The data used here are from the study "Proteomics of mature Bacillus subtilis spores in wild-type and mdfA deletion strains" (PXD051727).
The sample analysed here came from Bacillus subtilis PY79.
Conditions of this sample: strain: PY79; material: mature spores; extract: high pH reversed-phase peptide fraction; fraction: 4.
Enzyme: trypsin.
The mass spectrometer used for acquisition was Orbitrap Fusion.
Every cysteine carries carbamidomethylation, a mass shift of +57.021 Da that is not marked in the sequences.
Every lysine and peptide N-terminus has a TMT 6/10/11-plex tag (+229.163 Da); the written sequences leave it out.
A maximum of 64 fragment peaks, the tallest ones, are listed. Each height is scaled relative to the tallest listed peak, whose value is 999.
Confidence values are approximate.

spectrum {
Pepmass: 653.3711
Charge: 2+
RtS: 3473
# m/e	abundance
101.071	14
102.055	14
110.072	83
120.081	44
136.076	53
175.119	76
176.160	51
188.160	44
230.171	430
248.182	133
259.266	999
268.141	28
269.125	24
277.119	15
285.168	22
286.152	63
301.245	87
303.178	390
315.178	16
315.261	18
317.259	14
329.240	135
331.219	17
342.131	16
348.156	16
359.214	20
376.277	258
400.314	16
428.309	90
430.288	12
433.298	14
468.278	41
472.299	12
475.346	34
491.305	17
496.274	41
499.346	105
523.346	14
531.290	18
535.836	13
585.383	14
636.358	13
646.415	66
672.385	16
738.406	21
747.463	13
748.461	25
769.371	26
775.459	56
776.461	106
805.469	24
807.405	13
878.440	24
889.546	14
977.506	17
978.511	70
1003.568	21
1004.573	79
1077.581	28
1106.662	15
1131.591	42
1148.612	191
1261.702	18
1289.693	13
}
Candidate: VVAFEIDQR - very strong
Modifications: only the fixed ones
Chemical formula: C56[13C]4H97N14[15N]O17
Share of listed intensity explained: 39%
Backbone bonds with an ion: 7 of 8
From protein: Ribosomal RNA small subunit methyltransferase A (rsmA, P37468)
Protein positions: 73-81
Taxon: Bacillus subtilis
Measured neutral mass: 1304.728 Da
Peaks accounted for: y1 = 175.12, y2 = 303.18, y4 = 531.29, y6 = 807.41, y7 = 878.44, y8 = 977.51, b1 = 329.24, b2 = 428.31, b3 = 499.35, b4 = 646.42, b5 = 775.46, b7 = 1003.57, y2-H2O = 285.17, y2-NH3 = 286.15, a1 = 301.25, a2 = 400.31, a5 = 747.46, int AFE = 348.16, immonium Q = 101.07, immonium E = 102.06, immonium F = 120.08, cleaved tag = 230.17